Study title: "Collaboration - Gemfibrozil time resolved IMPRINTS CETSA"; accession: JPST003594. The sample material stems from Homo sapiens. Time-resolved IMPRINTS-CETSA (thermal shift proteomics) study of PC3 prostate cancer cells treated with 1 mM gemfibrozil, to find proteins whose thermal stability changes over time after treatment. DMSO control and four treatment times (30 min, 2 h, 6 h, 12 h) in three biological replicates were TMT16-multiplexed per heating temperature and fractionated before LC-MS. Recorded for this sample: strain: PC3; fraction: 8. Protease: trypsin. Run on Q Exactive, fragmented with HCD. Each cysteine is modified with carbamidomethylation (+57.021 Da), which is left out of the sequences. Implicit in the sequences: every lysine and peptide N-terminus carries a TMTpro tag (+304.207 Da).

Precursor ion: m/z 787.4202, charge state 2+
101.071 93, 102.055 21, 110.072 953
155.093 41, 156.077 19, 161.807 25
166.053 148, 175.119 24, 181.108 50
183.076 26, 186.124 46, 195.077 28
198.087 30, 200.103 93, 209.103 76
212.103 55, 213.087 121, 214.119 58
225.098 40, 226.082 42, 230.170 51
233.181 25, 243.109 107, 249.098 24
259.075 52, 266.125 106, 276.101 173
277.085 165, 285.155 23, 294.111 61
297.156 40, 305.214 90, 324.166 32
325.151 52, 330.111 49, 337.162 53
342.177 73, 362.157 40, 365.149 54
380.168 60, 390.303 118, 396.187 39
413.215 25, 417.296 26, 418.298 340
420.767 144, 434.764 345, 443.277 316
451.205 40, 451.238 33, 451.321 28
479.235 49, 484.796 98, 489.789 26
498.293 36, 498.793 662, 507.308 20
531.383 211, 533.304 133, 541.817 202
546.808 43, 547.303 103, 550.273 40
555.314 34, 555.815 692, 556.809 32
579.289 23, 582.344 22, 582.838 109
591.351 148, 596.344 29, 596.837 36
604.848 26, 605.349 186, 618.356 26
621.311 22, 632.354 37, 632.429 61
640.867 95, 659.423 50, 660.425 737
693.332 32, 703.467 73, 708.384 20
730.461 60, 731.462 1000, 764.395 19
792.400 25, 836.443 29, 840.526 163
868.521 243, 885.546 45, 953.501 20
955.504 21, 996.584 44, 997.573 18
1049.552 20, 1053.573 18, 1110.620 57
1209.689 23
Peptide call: ILEAHQNVAQM[Oxidation] (99%)
Modified residues: oxidation on M11
Formula: C61[13C]7H113N17[15N]2O21S
Monoisotopic mass: 1572.8255 Da
Precursor mass error: +0.2 ppm
Explained intensity: 74%
Identified fragments:
101.07 → imm(Q)
102.06 → imm(E)
110.07 → imm(H)
166.05 → y(1)
181.11 → internal-AH-CO
186.12 → internal-NV-CO
200.10 → internal-AQ
209.10 → internal-AH
214.12 → internal-NV
243.11 → internal-QN
266.13 → internal-HQ
276.10 → y(2)-H2O
277.09 → y(2)-NH3
285.16 → internal-NVA
294.11 → y(2)
305.21 → intact tag
337.16 → internal-AHQ
342.18 → internal-QNV
365.15 → y(3)
380.17 → internal-HQN
390.30 → a(1)
413.22 → internal-QNVA
418.30 → b(1)
434.76 → b(5)^2
451.21 → internal-AHQN
479.24 → internal-HQNV
489.79 → b(6)-H2O^2
498.79 → b(6)^2
531.38 → b(2)
546.81 → b(7)-H2O^2
547.30 → b(7)-NH3^2
555.82 → b(7)^2
596.34 → b(8)-H2O^2
596.84 → b(8)-NH3^2
605.35 → b(8)^2
632.35 → b(9)-NH3^2
632.43 → a(3)
640.87 → b(9)^2
660.43 → b(3)
703.47 → a(4)
731.46 → b(4)
840.53 → a(5)
868.52 → b(5)
996.58 → b(6)
1110.62 → b(7)
1209.69 → b(8)